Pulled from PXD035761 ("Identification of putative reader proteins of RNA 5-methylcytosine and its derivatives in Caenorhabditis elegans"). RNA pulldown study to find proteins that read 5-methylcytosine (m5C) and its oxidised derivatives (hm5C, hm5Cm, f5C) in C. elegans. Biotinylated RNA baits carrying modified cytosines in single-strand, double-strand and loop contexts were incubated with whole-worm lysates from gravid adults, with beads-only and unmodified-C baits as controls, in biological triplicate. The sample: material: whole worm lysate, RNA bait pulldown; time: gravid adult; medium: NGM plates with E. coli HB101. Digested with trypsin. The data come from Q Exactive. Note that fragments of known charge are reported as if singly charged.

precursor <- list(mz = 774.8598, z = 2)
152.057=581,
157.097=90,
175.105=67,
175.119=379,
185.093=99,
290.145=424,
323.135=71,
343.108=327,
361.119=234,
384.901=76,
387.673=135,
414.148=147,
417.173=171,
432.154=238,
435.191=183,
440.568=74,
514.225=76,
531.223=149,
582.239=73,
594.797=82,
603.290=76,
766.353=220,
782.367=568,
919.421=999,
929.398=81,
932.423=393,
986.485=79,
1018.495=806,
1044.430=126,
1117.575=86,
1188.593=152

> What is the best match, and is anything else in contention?
1. EAC[Carbamidomethyl]AVVHSIYEDR | almost certain

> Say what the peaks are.
y7 919.421, y8 1018.495, y6 782.367, y2 290.145, y1 175.119, b3-H2O 343.108, b4 432.154, b3 361.119, p-NH3++ 766.353, y10 1188.593, b5 531.223, b4-H2O 414.148, y9 1117.575, y10++ 594.797

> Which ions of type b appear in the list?
b3, b4 and b5.

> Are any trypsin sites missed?
No missed cleavages.